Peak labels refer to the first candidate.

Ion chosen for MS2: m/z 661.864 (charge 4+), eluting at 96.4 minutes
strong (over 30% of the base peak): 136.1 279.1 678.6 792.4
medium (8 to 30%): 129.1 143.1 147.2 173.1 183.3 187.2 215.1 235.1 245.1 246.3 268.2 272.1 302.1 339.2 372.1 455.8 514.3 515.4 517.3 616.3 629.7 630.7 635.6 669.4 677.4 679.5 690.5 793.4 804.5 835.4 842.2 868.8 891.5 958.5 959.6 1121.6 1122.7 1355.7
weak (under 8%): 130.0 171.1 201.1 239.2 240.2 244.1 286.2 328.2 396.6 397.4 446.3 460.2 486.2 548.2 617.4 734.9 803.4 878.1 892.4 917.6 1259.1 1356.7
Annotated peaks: y1 +K (147.2), y2 +V (246.3), y5 +AAE (517.3), y6 +V (616.3), y10 (958.5), y11 +Y (1121.6), y12²⁺ +H (629.7), y13 +P (1355.7), y13²⁺ (678.6), y14²⁺ +L (734.9), y16²⁺ +TL (842.2), y24²⁺ (1259.1), b3 +KQA (328.2), b5 +SV (514.3), b6 +Y (677.4), b6²⁺ (339.2), b7 +D (792.4), b7²⁺ (396.6), b8 +V (891.5), y13-H2O²⁺ (669.4), b2-H2O (239.2), b2-NH3 (240.2), a5 (486.2), y1-H2O or b2²⁺ (129.1), Y immonium (136.1), b5 13C (515.4), y6 13C (617.4), b7 13C (793.4), b8 13C (892.4), y10 13C (959.6), y13 13C (1356.7)
Proposed peptide: KQASVYDVATLLPHYAGTLVAAEVK
Confidence: high
Could also be: none in contention
Modifications: none
Chemical formula: C121H194N30O36
Calculated mass: 2643.4272 Da
Explained intensity: 55%
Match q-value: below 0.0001
Source protein: Phosphoglycerate kinase (pgk, A0QWW3)
Position in protein: 167-191
Order not shown by the fragments: Q2-A3, S4-V5, T10-L11, A16-L19, A21-E23

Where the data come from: Biological source: Mycolicibacterium smegmatis. Sample details: material: whole cells; medium: Middlebrook 7H9; time: mid-exponential phase (OD600 0.8); genotype: nagA deletion mutant. For digestion, trypsin was used. MS/MS acquired on Orbitrap Fusion. The fragment scans are low resolution (about ±0.5 m/z).